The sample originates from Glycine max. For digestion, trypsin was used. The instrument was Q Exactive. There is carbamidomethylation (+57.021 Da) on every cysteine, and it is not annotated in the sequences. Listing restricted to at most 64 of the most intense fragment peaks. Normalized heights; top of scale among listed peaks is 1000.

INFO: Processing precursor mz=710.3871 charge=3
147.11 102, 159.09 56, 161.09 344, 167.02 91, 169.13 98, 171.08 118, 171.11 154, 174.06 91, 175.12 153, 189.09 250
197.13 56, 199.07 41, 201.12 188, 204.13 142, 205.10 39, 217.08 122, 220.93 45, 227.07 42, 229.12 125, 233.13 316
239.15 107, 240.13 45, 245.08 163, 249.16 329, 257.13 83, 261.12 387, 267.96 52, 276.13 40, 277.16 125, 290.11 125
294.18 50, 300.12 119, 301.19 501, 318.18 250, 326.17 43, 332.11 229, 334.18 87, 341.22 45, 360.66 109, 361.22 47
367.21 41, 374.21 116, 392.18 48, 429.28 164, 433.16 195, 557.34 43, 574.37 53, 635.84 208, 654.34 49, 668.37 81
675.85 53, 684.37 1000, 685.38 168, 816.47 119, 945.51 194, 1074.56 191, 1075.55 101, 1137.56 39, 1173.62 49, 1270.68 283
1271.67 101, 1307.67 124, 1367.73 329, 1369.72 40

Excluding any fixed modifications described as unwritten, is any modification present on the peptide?
No reportable modification.

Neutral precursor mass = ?
Evaluating 3 × (m/z − 1.00728) gives 2128.139 Da.

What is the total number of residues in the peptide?
Residue count: 20.

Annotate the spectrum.
ion	m/z
y1 +R	175.12
y5	574.37
y8 +GAN	816.47
y9 +E	945.51
y10 +E	1074.56
y11 +V	1173.62
y12 +P	1270.68
y12++	635.84
y13 +P	1367.73
y13++	684.37
b2 +LG	171.11
b3 +F	318.18
y5-NH3	557.34
y13-NH3++	675.85
int. GFA	276.13
int. PPV	294.18
int. PVE	326.17
int. PYL	374.21

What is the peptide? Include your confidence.
LGFAPYLPPVEEGANSALKR
Confidence: 99%

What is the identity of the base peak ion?
The identity of the m/z 684.37 peak is y13++: the last 13 residues (PPVEEGANSALKR), charge 2+.

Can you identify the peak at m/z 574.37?
The annotation at m/z 574.37 is y5, which stands for the last 5 residues (SALKR), charge 1+.

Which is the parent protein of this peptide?
EF1Bgamma class glutathione S-transferase (EF1BGAMMA3, C6TNT2), residues 117 to 136; the same sequence is also encoded elsewhere (other genes: 2).

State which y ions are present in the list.
y1, y5, y8, y9, y10, y11, y12 and y13.